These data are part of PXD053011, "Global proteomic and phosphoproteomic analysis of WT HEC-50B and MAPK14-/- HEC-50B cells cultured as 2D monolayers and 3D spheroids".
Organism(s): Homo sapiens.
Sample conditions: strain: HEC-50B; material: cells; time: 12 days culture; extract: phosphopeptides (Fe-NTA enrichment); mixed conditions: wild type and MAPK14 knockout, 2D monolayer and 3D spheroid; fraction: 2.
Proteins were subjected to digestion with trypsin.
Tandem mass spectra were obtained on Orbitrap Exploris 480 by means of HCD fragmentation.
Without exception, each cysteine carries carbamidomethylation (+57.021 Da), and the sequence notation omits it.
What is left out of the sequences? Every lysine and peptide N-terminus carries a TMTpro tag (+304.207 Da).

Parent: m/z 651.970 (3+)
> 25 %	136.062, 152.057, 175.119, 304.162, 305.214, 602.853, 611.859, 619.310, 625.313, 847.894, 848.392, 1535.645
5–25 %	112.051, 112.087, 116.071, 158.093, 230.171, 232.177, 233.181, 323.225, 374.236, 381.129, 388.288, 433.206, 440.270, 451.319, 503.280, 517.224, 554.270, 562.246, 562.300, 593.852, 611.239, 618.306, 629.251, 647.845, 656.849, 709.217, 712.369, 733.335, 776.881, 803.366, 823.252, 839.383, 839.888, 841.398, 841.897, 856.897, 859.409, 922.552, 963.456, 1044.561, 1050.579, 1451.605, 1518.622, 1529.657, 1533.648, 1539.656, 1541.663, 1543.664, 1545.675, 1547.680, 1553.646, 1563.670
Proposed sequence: S[Phospho]EDDKEEEER
Chance of being right: 99%
Other candidates: nothing close
Elemental formula: C64[13C]14H127N16[15N]4O35P; Monoisotopic mass: 1952.8861 Da; Intensity explained: 30%; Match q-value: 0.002; From protein: Cell division cycle and apoptosis regulator protein 1 (CCAR1, Q8IX12); Location: 697-706; Protein's organism: Homo sapiens; Precursor neutral mass: 1952.888 Da; Stretches of unproven order: S1-D4, K5-E6
Peak assignments: y1 = 175.119; y2 = 304.162; y3 = 433.206; y4 = 562.246; y6²⁺ = 562.300; y1-NH3 = 158.093; b2-H3PO4 = 503.280; b3-H3PO4 = 618.306; b4-H3PO4 = 733.335; b6-H3PO4²⁺ = 647.845; b7-H3PO4²⁺ = 712.369; b8-H3PO4²⁺ = 776.881; precursor-H3PO4³⁺ = 619.310; imm(R-NH3) = 112.087; whole tag = 305.214